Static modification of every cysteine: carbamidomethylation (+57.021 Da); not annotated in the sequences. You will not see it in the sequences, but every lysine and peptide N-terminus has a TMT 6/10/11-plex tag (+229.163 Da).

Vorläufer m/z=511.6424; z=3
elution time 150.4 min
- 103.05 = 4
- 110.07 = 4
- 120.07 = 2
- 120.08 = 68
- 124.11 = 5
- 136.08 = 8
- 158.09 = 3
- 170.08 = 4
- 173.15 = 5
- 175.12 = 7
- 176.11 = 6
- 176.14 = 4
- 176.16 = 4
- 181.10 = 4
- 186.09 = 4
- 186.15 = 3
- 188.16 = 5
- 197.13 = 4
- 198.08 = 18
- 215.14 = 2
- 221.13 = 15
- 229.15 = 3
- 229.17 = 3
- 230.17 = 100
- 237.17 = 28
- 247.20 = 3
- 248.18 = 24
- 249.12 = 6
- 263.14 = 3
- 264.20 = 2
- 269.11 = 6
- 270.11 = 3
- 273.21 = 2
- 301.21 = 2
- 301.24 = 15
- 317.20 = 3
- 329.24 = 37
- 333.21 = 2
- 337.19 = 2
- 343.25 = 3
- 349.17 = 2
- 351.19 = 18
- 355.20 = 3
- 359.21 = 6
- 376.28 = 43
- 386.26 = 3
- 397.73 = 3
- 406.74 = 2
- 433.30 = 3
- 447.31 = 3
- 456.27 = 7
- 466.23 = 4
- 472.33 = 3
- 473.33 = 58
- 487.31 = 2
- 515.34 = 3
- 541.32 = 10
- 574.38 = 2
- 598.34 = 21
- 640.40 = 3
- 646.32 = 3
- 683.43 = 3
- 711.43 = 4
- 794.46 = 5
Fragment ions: 376.28 -> y1 +K | 473.33 -> y2 +P | 237.17 -> y2++ | 574.38 -> y3 +T | 329.24 -> b1 +V | 541.32 -> b3 +PN[+0.9840] | 598.34 -> b4 +G | 711.43 -> b5 +I | 794.46 -> b6-H2O | 301.24 -> a1 | 683.43 -> a5 | 197.13 -> int IT-H2O | 215.14 -> int IT | 221.13 -> int TF-CO | 249.12 -> int TF | 270.11 -> int PN[+0.9840]G | 120.08 -> F immonium | 230.17 -> cleaved tag
Top candidate: VPN[+0.9840]GITFTPK - high
PTMs: deamidation on N3
Molecular formula: C66[13C]8H119N13[15N]2O19
Share of listed intensity explained: 66%
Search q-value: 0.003
Measured neutral mass: 1531.905 Da
Order not shown by the fragments: P2-N3, T6-F7

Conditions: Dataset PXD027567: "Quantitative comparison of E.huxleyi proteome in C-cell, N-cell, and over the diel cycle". The sample analysed here came from Emiliania huxleyi. Protein digestion was performed with trypsin. Which instrument and fragmentation? Q Exactive HF and HCD.